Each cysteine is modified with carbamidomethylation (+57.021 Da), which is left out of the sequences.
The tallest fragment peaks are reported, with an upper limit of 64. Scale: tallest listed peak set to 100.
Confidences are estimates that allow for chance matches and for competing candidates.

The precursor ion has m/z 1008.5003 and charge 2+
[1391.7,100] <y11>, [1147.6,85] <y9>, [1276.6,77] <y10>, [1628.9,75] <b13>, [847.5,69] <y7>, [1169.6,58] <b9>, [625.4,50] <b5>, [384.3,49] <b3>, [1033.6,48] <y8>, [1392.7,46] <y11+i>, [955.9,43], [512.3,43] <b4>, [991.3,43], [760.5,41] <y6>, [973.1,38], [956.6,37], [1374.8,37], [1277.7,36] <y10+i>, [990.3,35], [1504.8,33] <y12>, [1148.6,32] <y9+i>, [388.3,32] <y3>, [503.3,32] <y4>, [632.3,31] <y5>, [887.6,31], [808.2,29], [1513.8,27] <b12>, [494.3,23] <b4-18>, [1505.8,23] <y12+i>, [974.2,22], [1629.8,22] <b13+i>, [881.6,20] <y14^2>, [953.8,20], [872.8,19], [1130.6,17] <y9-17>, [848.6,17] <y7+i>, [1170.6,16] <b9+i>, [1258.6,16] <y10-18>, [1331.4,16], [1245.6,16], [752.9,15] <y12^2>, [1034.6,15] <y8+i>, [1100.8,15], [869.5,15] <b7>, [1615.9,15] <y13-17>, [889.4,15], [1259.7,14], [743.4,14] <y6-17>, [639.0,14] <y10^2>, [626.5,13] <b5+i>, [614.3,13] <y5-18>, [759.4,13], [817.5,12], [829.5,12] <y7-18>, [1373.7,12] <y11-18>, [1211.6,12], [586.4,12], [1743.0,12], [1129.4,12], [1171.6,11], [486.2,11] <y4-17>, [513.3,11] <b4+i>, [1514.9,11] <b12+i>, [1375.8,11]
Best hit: [+27.9949]-ILEQIDENWSKEDLQK (high, 90%)
Chemical formula: C88H138N22O32
Backbone bonds with an ion: 12 of 15
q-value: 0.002
From protein: SWI/SNF complex subunit SWI3 (SWI3, P32591)
Location: 519-534
Order not fixed by the main ion series: I1-L2, L14-K16

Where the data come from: This one is from Saccharomyces cerevisiae. Sample details: material: Snf2-GFP affinity purification; extract: GFP nanobody pull-down, in-gel trypsin digest. Digestion: trypsin. Mass spectrometer: Orbitrap Fusion. The fragment scans are low resolution (about ±0.5 m/z).